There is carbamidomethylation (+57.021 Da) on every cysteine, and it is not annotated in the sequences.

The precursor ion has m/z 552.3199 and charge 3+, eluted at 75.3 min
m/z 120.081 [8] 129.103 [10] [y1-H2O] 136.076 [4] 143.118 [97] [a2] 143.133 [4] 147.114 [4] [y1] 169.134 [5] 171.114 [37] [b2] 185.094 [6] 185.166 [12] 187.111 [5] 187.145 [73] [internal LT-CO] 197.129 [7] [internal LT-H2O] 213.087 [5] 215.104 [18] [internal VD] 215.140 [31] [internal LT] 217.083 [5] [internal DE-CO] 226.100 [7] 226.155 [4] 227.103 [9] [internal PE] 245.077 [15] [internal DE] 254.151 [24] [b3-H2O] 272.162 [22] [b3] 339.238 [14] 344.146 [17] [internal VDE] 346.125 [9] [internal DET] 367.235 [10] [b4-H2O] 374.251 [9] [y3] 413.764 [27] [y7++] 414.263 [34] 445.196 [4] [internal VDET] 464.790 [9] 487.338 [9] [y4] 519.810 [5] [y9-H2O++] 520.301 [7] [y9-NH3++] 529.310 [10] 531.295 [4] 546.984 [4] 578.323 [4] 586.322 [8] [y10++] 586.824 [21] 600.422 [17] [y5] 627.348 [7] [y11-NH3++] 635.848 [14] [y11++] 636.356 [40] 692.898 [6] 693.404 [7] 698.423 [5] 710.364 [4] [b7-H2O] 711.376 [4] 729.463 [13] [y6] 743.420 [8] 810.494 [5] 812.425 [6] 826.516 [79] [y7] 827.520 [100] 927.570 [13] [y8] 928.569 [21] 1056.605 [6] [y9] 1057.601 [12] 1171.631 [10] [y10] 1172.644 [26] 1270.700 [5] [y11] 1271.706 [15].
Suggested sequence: GLTIVDETPELLRAK, secure, 99%
Elemental formula: C73H127N19O24
Error: +4.7 ppm
Explained intensity: 60%
Observed mass: 1653.938 Da
Order not fixed by the main ion series: G1-L2, R13-A14

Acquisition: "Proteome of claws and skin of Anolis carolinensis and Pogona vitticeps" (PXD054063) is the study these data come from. The study's record names Anolis carolinensis and Pogona vitticeps. The proteins underwent trypsin digestion. The instrument was Orbitrap Exploris 480, and the fragmentation method was HCD.